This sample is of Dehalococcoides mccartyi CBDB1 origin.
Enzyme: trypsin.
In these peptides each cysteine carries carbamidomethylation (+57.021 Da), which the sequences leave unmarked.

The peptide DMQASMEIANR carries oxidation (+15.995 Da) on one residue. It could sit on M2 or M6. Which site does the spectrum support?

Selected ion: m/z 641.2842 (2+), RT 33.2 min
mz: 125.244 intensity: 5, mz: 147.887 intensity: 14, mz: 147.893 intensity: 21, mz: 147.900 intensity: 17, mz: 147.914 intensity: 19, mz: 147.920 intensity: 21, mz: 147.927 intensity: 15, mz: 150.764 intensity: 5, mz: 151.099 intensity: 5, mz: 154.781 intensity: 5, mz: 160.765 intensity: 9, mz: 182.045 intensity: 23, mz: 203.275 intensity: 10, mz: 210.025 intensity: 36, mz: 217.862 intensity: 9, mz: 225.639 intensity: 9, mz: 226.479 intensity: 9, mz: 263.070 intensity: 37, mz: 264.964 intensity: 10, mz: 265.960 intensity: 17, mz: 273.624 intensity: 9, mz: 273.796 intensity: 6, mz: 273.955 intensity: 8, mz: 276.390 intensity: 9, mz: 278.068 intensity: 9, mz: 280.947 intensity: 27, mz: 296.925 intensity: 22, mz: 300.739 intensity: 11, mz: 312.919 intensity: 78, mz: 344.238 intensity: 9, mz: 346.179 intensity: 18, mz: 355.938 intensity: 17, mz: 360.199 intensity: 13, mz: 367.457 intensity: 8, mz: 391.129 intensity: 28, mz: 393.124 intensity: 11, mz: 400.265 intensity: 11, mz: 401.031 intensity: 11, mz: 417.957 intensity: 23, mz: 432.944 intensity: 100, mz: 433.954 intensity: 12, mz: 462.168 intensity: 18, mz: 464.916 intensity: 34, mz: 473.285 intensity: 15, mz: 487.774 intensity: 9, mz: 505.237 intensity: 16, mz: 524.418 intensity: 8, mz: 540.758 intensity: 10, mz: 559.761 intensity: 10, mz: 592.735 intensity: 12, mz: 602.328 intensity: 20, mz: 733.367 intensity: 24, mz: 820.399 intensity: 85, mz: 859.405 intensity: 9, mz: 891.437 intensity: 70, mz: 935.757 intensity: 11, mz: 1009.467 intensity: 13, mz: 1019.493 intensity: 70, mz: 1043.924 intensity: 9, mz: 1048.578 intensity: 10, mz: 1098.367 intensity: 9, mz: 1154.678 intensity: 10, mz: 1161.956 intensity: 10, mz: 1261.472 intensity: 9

Putting the modification on M2 matches y7 at 820.399, y8 at 891.437 and y9 at 1019.493; putting it on M6 does not. It sits on M2: DM[Oxidation]QASMEIANR.

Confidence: 99%
Peak identities:
mz,ion
360.199,y3
473.285,y4
602.328,y5
733.367,y6
820.399,y7
891.437,y8
1019.493,y9
263.070,b2
391.129,b3
462.168,b4